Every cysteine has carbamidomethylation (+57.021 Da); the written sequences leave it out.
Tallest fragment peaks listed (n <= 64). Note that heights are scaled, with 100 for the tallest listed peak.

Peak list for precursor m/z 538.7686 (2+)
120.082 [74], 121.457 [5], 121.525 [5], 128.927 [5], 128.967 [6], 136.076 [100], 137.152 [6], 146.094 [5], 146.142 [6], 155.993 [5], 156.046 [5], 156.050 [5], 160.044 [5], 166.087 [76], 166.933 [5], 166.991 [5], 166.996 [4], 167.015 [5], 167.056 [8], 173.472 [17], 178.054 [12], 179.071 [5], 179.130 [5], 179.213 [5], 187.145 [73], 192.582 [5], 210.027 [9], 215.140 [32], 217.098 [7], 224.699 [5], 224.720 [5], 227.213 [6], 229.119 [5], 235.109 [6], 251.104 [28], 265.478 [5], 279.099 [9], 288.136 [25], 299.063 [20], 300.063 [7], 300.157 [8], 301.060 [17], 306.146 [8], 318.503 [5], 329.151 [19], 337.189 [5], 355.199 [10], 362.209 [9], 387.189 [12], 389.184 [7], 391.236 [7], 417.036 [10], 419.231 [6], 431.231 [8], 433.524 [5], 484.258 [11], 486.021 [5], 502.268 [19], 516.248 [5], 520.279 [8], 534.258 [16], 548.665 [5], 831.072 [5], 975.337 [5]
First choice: TIFSAIDYF, 0.98
Chemical formula: C53H73N9O15 | Monoisotopic mass: 1075.5226 Da | Precursor error: +0.0 ppm | Cleavages seen: 5 of 8 | From protein: DNA-directed RNA polymerase subunit beta (rpoB, Q1Q128) | Species: Kuenenia stuttgartiensis | Neutral mass: 1075.523 Da | Termini: one end was not made by the enzyme | Order not shown by the fragments: T1-I2, S4-A5, I6-D7
Ions assigned: 120.082 Imm-F, 136.076 Imm-Y, 166.087 y1+, 187.145 a2+, 215.140 b2+, 217.098 internal FS-H2O, 229.119 internal ID, 235.109 internal FS, 251.104 internal DY-CO, 279.099 internal DY, 288.136 internal FSA-H2O, 300.157 internal AID, 306.146 internal FSA, 329.151 y2+, 362.209 b3+, 387.189 internal SAID, 419.231 internal IFSA, 431.231 b4-H2O+, 502.268 b5-H2O+, 520.279 b5+

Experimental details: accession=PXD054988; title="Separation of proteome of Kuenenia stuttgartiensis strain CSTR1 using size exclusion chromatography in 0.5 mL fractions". The sample material stems from Candidatus Kuenenia stuttgartensis. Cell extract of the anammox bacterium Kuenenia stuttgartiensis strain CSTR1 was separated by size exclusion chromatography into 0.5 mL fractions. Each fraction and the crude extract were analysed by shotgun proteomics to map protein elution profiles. The sample: run type: fraction series; strain: CSTR1; material: cell extract; extract: size exclusion fraction F3 (0.5 mL); fraction: F3. Digestion of the proteins employed trypsin. MS2 spectra: HCD, acquired on Orbitrap Fusion.